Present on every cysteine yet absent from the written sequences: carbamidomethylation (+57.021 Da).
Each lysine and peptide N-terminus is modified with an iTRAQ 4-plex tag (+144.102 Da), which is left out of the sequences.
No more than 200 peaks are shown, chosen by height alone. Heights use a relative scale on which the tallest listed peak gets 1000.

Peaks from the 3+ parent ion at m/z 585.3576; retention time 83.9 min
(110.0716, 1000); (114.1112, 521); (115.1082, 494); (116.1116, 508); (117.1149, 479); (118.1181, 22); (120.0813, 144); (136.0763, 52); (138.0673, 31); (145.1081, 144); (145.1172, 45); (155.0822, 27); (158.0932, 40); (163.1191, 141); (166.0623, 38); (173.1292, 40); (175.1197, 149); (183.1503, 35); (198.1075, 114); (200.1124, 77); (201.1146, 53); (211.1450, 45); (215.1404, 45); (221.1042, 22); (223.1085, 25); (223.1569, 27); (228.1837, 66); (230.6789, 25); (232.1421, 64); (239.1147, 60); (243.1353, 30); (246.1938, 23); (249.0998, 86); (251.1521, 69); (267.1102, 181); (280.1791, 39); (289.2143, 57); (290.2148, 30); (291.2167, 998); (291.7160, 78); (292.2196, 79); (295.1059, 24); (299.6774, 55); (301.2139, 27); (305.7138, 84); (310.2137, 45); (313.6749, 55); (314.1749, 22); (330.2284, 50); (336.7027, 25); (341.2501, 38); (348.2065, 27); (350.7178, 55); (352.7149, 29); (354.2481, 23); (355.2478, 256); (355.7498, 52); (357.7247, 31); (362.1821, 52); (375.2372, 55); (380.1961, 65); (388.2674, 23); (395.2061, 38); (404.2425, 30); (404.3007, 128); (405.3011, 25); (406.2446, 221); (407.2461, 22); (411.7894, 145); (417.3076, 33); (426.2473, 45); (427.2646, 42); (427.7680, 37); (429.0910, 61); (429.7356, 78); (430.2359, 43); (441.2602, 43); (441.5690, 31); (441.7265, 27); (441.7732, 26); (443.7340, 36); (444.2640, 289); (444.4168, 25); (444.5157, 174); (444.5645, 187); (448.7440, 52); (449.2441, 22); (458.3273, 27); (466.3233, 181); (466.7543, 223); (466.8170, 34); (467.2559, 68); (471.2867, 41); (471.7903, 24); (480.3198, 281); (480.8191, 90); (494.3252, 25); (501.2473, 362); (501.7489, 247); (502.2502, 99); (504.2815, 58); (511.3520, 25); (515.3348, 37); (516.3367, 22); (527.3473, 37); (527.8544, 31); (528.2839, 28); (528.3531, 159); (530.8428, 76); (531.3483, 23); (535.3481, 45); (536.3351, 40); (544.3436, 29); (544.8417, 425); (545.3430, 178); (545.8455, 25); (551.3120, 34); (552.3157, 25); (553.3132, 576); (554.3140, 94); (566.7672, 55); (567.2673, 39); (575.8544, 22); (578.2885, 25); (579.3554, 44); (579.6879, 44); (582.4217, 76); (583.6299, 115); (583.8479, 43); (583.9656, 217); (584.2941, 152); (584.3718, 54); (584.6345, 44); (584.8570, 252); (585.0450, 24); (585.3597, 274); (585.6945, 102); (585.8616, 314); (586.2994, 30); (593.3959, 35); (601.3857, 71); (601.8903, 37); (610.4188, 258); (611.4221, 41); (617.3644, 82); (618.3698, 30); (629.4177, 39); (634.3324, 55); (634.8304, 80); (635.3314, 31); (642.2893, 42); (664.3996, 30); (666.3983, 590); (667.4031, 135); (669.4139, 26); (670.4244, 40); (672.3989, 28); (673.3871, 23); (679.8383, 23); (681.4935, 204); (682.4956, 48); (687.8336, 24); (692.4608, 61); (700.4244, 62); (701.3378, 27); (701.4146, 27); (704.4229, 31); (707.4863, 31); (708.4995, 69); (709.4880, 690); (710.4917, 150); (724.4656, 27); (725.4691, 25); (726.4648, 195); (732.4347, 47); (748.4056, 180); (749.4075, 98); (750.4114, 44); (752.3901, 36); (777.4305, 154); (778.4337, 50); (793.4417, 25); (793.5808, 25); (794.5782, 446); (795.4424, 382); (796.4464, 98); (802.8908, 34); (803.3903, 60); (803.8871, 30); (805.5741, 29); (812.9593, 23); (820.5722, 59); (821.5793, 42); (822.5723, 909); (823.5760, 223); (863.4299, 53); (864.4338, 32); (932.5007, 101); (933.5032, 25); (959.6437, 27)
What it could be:
  RPLVVIHELFDK (0.99)
Calculated mass: 1753.0494 Da; Mass error: +0.9 ppm; Intensity explained: 61%; Cleavages seen: 10 of 11; Protein match: Protein HIRA (HIRA, P54198); Location: 318-329; Order not fixed by the main ion series: P2-L3
Explained peaks:
y(1): 291.2167
y(2): 406.2446
y(3): 553.3132
y(4): 666.3983
y(5): 795.4424
y(6): 932.5007
y(6)++: 466.7543
b(1): 301.2139
b(3): 511.3520
b(4): 610.4188
b(4)++: 305.7138
b(5): 709.4880
b(5)++: 355.2478
b(6): 822.5723
b(6)++: 411.7894
b(7)++: 480.3198
b(8)++: 544.8417
b(9)++: 601.3857
b(11)++: 732.4347
y(5)-H2O: 777.4305
b(3)-NH3: 494.3252
b(4)-NH3: 593.3959
b(5)-NH3: 692.4608
a(4): 582.4217
a(5): 681.4935
a(6): 794.5782
p-H2O+++: 579.3554
p+++: 585.3597
int. PL-CO: 183.1503
int. PL: 211.1450
int. EL-CO: 215.1404
int. IH-CO: 223.1569
int. HE-CO: 239.1147
int. EL: 243.1353
int. HE-H2O: 249.0998
int. IH: 251.1521
int. HE: 267.1102
int. PLV: 310.2137
int. IHE-H2O: 362.1821
int. IHE: 380.1961
imm(H): 110.0716
imm(F): 120.0813
reporter: 114.1112
reporter: 115.1082
reporter: 116.1116
reporter: 117.1149
reporter isotope: 118.1181
y(1) isotope: 292.2196
b(5)++ isotope: 355.7498
y(2) isotope: 407.2461
y(6)++ isotope: 467.2559
b(7)++ isotope: 480.8191
b(8)++ isotope: 545.3430
b(8)++ 2nd isotope: 545.8455
y(3) isotope: 554.3140
p-H2O+++ isotope: 579.6879
p+++ isotope: 585.6945
b(9)++ isotope: 601.8903
b(4) isotope: 611.4221
y(4) isotope: 667.4031
a(5) isotope: 682.4956
b(5) isotope: 710.4917
y(5)-H2O isotope: 778.4337
y(5) isotope: 796.4464
b(6) isotope: 823.5760
y(6) isotope: 933.5032

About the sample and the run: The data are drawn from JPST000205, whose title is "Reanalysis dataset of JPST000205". Source species: Homo sapiens. The sample was digested using trypsin. The mass spectrometer used for acquisition was LTQ Orbitrap Velos.